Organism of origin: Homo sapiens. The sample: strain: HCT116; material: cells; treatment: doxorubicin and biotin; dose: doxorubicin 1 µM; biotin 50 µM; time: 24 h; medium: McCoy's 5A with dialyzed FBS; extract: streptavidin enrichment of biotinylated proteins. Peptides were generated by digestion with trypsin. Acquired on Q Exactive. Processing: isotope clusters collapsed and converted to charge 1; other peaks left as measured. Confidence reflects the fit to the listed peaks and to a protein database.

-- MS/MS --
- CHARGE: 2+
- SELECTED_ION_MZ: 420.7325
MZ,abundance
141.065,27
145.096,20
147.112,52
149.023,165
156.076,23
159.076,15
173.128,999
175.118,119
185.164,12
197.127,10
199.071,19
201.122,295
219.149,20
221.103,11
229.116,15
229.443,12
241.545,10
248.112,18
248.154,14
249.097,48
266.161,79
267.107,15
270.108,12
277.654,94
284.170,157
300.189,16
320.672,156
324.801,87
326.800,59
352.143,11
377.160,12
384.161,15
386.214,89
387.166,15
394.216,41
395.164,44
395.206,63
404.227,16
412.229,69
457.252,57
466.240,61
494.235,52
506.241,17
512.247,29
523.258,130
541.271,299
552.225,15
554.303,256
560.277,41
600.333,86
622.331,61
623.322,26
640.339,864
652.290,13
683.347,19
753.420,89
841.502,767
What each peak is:
ion	m/z
y1 +K	147.112
y2 +H	284.170
y3 +Q	412.229
y4 +E	541.271
y5 +V	640.339
y5²⁺	320.672
y6 +L	753.420
b2 +SL	201.122
b3 +V	300.189
y2-H2O	266.161
y3-H2O	394.216
y3-NH3	395.206
y4-H2O	523.258
y5-H2O	622.331
a2	173.128
internal VE	229.116
internal EQH	395.164
internal VEQH	494.235
Shortlist:
  SLVEQHK (prob. 99%)
Modified residues: none; Molecular formula: C36H61N11O12; Precursor mass error: +0.4 ppm; Source protein: Nuclear mitotic apparatus protein 1 (NUMA1, Q14980); Protein positions: 745-751; Species: Homo sapiens; Observed mass: 839.450 Da; Order not shown by the fragments: none